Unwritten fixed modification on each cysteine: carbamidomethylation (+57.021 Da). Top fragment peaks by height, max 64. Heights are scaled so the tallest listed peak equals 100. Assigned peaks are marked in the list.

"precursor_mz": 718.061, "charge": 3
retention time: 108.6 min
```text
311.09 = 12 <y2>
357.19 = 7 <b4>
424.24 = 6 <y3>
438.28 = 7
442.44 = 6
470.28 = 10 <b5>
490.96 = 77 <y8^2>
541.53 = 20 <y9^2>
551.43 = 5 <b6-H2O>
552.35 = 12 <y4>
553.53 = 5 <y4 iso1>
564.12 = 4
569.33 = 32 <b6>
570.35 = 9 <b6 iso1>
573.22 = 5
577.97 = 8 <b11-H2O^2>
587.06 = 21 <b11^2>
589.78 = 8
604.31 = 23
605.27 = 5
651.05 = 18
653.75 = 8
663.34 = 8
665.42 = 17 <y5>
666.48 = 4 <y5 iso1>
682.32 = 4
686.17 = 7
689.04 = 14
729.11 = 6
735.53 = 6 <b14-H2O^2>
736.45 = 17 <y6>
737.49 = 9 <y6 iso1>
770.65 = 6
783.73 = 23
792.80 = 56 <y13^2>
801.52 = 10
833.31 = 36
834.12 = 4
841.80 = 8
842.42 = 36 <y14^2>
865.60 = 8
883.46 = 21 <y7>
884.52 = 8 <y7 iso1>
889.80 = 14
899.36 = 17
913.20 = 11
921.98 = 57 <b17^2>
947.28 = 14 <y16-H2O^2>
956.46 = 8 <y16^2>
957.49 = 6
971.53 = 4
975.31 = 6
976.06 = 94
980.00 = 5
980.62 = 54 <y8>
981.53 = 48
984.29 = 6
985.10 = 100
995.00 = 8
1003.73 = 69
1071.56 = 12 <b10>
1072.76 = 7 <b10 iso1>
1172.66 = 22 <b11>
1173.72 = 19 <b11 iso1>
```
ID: ALGDLVKPYNTPFALKIYE - 0.99
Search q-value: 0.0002 | From protein: Probable clathrin heavy chain (chc1, Q10161) | Position in protein: 460-478 | Organism: Schizosaccharomyces pombe | Precursor neutral mass: 2151.161 Da | Order taken from the database: A1-G3, K7-N10, Y18-E19

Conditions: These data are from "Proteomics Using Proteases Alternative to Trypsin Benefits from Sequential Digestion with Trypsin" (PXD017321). The biological material was derived from Schizosaccharomyces pombe OY26. Conditions of this sample: strain: oy26; material: whole cell lysate; extract: in-gel digest with GluC. Digestion: Glu-C. Acquired on LTQ Orbitrap Elite with CID. Fragment m/z values are accurate only to about 0.5.